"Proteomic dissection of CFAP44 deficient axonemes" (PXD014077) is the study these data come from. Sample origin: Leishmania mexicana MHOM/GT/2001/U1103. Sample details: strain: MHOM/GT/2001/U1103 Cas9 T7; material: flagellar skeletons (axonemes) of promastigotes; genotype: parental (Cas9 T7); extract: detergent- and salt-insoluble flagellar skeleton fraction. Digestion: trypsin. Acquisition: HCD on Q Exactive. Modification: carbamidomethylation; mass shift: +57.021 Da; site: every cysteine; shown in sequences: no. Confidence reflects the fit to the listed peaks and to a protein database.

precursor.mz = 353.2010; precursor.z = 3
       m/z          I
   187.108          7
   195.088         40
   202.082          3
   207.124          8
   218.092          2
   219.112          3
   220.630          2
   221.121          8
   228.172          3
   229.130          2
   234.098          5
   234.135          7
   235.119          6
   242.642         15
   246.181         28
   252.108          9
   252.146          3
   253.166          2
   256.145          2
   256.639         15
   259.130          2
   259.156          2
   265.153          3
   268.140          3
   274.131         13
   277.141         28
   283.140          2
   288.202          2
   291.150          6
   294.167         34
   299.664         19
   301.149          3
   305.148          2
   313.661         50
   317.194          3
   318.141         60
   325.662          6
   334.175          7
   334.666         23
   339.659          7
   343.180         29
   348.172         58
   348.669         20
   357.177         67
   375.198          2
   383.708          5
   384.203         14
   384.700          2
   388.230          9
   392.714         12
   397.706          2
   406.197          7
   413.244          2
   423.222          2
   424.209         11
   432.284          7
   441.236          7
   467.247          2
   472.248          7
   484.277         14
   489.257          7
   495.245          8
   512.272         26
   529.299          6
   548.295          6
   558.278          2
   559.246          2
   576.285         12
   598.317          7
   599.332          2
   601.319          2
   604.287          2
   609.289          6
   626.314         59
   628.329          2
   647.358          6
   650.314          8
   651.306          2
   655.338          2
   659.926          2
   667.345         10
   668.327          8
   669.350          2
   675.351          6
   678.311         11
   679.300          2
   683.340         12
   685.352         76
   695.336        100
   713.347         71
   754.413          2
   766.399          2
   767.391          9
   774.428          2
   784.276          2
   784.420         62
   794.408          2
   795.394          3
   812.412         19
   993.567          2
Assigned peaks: b6-H2O 695.336 | a6 685.352 | b6 713.347 | b6 2+ 357.177 | a7 784.420 | b5 626.314 | b6-H2O 2+ 348.172 | b5 2+ 313.661 | b2 294.167 | b2-NH3 277.141 | y2 246.181 | b4 512.272 | b7 812.412 | b4 2+ 256.639 | a4 484.277 | b3-NH3 424.209 | b4-NH3 495.245 | b3 2+ 221.121 | b3 441.236 | int RFAN 489.257 | y4 432.284 | a5 598.317 | int SV 187.108 | b5-NH3 609.289 | y5-NH3 529.299 | int FA 219.112 | y2-H2O 228.172 | int NS 202.082 | y5-NH3 2+ 265.153 | int NSV 301.149 | b7-NH3 795.394 | b7-H2O 2+ 397.706 | int NSV-H2O 283.140 | b5-NH3 2+ 305.148 | a3 413.244 | b7-H2O 794.408 | b3-H2O 423.222
Proposed peptide: HRFANSVVK
Confidence: 99%
Close rivals: none
Elemental formula: C47H76N16O12
Intensity explained: 62%
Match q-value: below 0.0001
Organism: Leishmania mexicana